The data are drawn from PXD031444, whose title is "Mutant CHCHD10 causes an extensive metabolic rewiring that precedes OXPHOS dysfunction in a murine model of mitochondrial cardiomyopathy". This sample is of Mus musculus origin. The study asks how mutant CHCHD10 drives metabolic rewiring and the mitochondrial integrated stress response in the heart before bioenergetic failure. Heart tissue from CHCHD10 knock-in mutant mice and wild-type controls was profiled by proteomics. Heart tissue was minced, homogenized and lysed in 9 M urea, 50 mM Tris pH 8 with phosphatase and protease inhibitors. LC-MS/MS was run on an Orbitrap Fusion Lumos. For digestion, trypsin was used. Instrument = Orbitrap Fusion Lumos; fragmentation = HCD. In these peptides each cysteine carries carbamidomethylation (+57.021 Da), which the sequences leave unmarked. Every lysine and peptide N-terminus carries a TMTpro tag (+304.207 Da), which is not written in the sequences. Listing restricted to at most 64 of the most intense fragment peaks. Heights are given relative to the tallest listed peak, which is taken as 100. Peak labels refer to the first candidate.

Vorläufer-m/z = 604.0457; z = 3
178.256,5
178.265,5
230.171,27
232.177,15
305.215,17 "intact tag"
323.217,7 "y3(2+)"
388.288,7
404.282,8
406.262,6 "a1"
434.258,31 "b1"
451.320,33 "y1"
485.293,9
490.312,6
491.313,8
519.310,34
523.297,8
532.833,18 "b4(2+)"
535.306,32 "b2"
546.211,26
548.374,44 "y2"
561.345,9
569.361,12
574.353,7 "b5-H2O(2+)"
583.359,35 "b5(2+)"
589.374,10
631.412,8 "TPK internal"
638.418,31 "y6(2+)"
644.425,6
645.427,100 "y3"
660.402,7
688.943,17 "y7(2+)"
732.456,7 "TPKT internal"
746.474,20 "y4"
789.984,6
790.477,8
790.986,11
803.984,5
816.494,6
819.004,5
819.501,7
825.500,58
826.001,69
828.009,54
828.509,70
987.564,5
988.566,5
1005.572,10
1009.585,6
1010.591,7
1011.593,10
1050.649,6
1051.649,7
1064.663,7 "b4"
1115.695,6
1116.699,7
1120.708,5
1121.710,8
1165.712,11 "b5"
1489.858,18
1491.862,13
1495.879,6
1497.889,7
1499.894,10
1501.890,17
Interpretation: ETPKTPPK
Conf.: 99%
Calculated mass: 1809.1182 Da
Intensity explained: 40%
Protein's organism: Mus musculus
Measured neutral mass: 1809.115 Da
Residues the ladder does not order: P3-K4